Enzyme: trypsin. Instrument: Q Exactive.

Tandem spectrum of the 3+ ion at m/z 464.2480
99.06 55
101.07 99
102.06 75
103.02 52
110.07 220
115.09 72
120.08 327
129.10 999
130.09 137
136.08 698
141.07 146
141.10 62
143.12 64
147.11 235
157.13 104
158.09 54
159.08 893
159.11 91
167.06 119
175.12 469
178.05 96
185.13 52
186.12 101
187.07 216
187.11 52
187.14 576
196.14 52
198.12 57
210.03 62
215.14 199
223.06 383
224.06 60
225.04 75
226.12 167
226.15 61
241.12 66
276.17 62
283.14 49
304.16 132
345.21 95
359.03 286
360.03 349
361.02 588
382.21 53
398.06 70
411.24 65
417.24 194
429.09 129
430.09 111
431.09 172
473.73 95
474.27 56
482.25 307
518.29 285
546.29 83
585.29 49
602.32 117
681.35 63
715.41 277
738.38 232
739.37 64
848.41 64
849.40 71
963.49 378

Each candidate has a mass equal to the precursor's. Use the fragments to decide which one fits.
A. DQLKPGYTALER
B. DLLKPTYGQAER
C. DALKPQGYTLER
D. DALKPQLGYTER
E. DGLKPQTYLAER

Option C. In terms of matched b and y ions, the counts are 3 for A, 2 for B, 10 for C, 7 for D and 2 for E.

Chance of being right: 0.99
Annotated peaks: {"y1": 175.12, "y2": 304.16, "y3": 417.24, "y4": 518.29, "y5": 681.35, "y6": 738.38, "y8": 963.49, "y8 2+": 482.25, "y9 2+": 546.29, "b2": 187.07, "y1-NH3": 158.09, "y8-NH3 2+": 473.73, "a2": 159.08, "internal PQG": 283.14, "imm Q": 101.07, "imm E": 102.06, "imm Y": 136.08}